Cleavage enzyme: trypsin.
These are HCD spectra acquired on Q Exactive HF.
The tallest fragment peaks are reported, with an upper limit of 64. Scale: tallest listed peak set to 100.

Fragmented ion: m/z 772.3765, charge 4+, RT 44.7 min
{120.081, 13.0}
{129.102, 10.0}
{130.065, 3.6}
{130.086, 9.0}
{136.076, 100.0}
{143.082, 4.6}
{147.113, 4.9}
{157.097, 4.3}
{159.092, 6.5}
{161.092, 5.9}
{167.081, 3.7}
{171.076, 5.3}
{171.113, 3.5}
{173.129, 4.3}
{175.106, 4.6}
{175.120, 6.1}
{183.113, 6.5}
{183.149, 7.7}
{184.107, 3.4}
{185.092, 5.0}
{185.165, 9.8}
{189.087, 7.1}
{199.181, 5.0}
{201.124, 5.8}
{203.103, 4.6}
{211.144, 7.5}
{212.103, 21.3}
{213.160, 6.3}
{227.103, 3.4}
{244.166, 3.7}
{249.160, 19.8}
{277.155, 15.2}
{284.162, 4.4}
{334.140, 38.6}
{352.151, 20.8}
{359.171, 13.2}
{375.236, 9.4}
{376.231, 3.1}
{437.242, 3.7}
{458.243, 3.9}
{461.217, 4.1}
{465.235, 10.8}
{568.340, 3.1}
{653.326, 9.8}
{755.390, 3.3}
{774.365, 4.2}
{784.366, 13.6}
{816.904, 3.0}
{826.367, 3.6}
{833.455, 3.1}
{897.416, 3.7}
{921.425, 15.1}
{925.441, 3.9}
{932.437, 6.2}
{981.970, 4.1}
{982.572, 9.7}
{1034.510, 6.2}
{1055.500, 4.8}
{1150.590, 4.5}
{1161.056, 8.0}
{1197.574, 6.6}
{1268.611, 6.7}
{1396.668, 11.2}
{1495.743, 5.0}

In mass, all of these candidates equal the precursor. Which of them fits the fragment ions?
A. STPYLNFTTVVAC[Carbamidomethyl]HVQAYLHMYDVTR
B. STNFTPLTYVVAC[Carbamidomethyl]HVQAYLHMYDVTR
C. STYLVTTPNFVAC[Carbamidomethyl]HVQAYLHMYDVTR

C = STYLVTTPNFVAC[Carbamidomethyl]HVQAYLHMYDVTR. The matched b and y ions number 15 for A, 15 for B and 20 for C.

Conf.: very strong
Matched peaks: 120.081 -> immonium F; 136.076 -> immonium Y; 161.092 -> a2; 171.076 -> b2-18; 171.113 -> int(VA); 173.129 -> int(VT-28); 175.106 -> int(TT-28); 175.120 -> y1; 183.113 -> int(VT-18); 184.107 -> int(PN-28); 185.092 -> int(TT-18); 185.165 -> int(LV-28); 189.087 -> b2; 201.124 -> int(VT); 203.103 -> int(TT); 212.103 -> int(PN); 213.160 -> int(LV); 249.160 -> int(YL-28); 277.155 -> int(YL); 334.140 -> b3-18; 352.151 -> b3; 359.171 -> int(PNF); 375.236 -> y3; 437.242 -> a4; 458.243 -> int(PNFV); 461.217 -> y7^2; 465.235 -> b4; 653.326 -> y5; 774.365 -> y19^3; 784.366 -> y6; 816.904 -> y13^2; 921.425 -> y7; 932.437 -> y15^2; 981.970 -> y16^2; 1034.510 -> y8; 1055.500 -> y17^2; 1161.056 -> y19^2; 1197.574 -> y9; 1268.611 -> y10; 1396.668 -> y11; 1495.743 -> y12